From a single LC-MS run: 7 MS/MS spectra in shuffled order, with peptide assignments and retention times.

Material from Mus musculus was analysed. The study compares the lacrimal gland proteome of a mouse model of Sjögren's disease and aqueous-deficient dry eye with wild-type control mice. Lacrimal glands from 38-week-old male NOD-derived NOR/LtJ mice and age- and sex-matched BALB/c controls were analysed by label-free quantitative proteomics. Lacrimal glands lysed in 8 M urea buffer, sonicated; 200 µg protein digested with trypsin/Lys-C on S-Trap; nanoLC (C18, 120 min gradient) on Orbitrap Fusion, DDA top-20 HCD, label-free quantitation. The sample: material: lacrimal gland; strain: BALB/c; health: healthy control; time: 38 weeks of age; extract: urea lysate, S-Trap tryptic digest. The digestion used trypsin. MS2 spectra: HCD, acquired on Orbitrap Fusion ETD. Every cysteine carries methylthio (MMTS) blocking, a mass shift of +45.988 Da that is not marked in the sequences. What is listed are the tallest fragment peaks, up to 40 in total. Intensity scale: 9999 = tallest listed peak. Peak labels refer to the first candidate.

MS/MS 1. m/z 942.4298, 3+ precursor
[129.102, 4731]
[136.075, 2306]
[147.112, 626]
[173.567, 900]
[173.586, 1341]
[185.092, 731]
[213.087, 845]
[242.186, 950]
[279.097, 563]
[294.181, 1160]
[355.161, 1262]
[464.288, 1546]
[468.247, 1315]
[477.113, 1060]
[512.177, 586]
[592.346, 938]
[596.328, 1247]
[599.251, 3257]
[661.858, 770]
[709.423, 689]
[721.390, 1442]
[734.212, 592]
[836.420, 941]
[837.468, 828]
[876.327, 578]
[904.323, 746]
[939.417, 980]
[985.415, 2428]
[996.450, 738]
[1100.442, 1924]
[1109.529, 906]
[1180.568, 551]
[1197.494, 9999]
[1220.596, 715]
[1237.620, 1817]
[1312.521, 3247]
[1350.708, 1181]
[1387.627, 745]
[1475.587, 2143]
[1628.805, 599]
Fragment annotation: y1 at 147.112, y2 at 294.181, y4 at 464.288, y5 at 592.346, y6 at 721.390, y7 at 836.420, y8 at 985.415, y9 at 1100.442, y10 at 1197.494, y10++ at 599.251, y11 at 1312.521, y12 at 1475.587, b2 at 242.186, b7 at 709.423, b12 at 1237.620, b13 at 1350.708, b15 at 1628.805, y1-H2O at 129.102, b12-NH3 at 1220.596, int DP-CO at 185.092, int DP at 213.087, int YD at 279.097, int PEGA at 355.161, int PEGAI at 468.247, int DPDC at 477.113, int PDCDEQ at 734.212, Imm-Y at 136.075
Candidate: IKPEGAIQNNDGLYDPDCDEQGLFK
Reliability: 0.99
Elution time: 68.1 minutes

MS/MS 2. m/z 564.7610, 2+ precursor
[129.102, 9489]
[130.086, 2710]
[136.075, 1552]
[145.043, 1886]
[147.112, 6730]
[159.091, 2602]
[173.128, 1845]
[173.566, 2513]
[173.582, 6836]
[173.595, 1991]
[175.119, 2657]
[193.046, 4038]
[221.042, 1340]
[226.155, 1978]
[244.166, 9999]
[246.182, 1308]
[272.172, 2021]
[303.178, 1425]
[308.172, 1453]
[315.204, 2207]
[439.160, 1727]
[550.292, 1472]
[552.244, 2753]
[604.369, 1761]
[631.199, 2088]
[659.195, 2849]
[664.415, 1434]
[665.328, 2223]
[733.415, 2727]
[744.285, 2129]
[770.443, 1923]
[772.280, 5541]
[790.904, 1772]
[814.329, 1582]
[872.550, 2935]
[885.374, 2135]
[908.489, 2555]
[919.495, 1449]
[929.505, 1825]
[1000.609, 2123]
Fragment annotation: y1 at 147.112, y2 at 244.166, y6 at 664.415, y8 at 908.489, b2 at 221.042, b6 at 659.195, b7 at 772.280, b8 at 885.374, y1-H2O at 129.102, y1-NH3 at 130.086, y2-H2O at 226.155, a2 at 193.046, a6 at 631.199, a7 at 744.285, int GHI at 308.172, int DEGH at 439.160
Candidate: ACDEGHIIPK
Reliability: 0.99
Elution time: 32.8 minutes

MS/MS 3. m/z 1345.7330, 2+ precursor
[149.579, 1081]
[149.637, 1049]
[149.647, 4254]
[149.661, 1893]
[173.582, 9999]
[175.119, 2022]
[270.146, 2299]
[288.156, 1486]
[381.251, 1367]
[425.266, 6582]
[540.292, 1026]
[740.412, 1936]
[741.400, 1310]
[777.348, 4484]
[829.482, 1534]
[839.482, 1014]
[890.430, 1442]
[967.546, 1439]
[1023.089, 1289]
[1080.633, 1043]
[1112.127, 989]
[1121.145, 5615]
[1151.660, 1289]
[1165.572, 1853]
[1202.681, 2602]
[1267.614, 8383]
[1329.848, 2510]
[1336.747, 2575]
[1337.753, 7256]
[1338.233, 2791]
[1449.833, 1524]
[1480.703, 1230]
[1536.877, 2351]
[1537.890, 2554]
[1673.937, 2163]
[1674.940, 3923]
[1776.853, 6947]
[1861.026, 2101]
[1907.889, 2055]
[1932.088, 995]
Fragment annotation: y1 at 175.119, y3 at 425.266, y4 at 540.292, y6 at 740.412, y7 at 839.482, y8 at 967.546, y9 at 1080.633, y10 at 1151.660, y12 at 1336.747, y13 at 1449.833, y14 at 1536.877, y15 at 1673.937, b3 at 288.156, y21-NH3++ at 1112.127, b3-H2O at 270.146, int PVLA at 381.251, y14 isotope at 1537.890, y15 isotope at 1674.940
Candidate: STVYPVLASVHSLGQALQVSIDHLR
Reliability: 0.99
Elution time: 88.3 minutes

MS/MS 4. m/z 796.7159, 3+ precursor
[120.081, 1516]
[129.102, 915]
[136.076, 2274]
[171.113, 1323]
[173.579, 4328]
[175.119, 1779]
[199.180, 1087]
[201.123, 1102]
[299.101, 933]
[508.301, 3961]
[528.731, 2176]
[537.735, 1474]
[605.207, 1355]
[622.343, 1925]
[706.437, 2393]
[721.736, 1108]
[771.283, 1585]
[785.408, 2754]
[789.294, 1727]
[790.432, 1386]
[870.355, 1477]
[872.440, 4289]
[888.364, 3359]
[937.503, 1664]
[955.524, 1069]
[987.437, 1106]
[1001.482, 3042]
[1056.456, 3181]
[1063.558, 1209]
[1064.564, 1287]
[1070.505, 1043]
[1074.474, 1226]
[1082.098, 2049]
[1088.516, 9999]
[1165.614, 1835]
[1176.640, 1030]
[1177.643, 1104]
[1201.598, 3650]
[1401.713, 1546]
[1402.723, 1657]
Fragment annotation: y1 at 175.119, y4 at 508.301, y5 at 622.343, y6 at 785.408, y7 at 872.440, y8 at 1001.482, y9 at 1088.516, y10 at 1201.598, y12 at 1401.713, b5 at 605.207, b7 at 789.294, b8 at 888.364, b9 at 987.437, y9-H2O at 1070.505, b7-H2O at 771.283, b8-H2O at 870.355, b10-H2O at 1056.456, a2 at 171.113, int SL at 201.123, Imm-Y at 136.076, y12 isotope at 1402.723
Candidate: TPEQCPSVVSLLSESYNPHVR
Reliability: 0.95
Elution time: 75.2 minutes

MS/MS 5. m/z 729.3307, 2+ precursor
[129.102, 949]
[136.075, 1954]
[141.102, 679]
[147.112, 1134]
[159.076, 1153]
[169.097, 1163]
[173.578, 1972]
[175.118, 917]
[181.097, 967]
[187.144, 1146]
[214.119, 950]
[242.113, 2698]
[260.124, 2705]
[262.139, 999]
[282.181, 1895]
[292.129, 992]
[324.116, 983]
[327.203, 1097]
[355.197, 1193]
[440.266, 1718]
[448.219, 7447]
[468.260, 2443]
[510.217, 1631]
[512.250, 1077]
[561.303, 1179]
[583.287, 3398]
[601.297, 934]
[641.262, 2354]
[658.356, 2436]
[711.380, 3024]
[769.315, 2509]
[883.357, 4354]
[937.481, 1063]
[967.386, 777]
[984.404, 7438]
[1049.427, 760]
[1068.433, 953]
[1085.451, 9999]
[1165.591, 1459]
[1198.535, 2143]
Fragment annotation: y1 at 175.118, y2 at 324.116, y4 at 510.217, y5 at 641.262, y6 at 769.315, y7 at 883.357, y8 at 984.404, y9 at 1085.451, y10 at 1198.535, b2 at 159.076, b3 at 260.124, y8-NH3 at 967.386, y9-NH3 at 1068.433, b3-H2O at 242.113, b4-H2O at 355.197
Candidate: TGTLTTNQMSVCR
Reliability: 0.99
Elution time: 48.3 minutes

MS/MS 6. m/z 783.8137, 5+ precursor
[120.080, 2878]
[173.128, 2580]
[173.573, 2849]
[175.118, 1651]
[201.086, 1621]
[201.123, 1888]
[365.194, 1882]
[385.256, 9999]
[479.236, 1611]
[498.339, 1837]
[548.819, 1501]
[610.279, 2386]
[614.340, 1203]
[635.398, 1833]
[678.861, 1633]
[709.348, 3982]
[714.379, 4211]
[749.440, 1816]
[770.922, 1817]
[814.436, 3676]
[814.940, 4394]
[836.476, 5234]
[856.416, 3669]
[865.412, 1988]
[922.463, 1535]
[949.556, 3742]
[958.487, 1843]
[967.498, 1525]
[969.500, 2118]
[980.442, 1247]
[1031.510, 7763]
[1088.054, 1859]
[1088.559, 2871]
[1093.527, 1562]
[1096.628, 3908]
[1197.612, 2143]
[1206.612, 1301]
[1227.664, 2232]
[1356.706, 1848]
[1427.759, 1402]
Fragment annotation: y1 at 175.118, y3 at 385.256, y4 at 498.339, y5 at 635.398, y6 at 749.440, y7 at 836.476, y8 at 949.556, y9 at 1096.628, y9++ at 548.819, y10 at 1227.664, y10++ at 614.340, y11 at 1356.706, y11++ at 678.861, y12 at 1427.759, y12++ at 714.379, y13++ at 770.922, y14++ at 814.436, b3 at 365.194, b4 at 479.236, b5 at 610.279, b6 at 709.348, b7 at 856.416, b8 at 969.500, b10 at 1197.612, b18++ at 1031.510, b19++ at 1088.054, b16-H2O++ at 922.463, int IS-CO at 173.128, int AE at 201.086, int IS at 201.123, Imm-F at 120.080, y14++ isotope at 814.940, b19++ isotope at 1088.559
Candidate: NLHNMVFIIDPVHETTAELISIAEMFLSNHIPLR
Reliability: 0.99
Elution time: 120.7 minutes

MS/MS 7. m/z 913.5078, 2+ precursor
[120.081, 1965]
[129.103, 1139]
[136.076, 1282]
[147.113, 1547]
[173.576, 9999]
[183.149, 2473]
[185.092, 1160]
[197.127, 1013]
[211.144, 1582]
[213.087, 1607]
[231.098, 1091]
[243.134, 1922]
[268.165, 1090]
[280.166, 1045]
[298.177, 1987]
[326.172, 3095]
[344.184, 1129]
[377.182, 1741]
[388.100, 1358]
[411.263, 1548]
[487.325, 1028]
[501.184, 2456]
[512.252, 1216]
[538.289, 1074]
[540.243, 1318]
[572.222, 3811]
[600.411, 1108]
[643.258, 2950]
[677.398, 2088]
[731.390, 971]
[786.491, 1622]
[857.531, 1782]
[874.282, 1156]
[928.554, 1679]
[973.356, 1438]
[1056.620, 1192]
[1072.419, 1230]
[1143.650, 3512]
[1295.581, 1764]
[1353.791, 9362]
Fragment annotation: y1 at 147.113, y4 at 487.325, y5 at 600.411, y6 at 786.491, y7 at 857.531, y8 at 928.554, y9 at 1056.620, y10 at 1143.650, y12 at 1353.791, y12++ at 677.398, b2 at 231.098, b3 at 344.184, y1-H2O at 129.103, b2-H2O at 213.087, b3-H2O at 326.172, int PLS-H2O at 280.166, int PLS at 298.177
Candidate: ETLEPLSQAAWLLQVK
Reliability: 0.99
Elution time: 87.2 minutes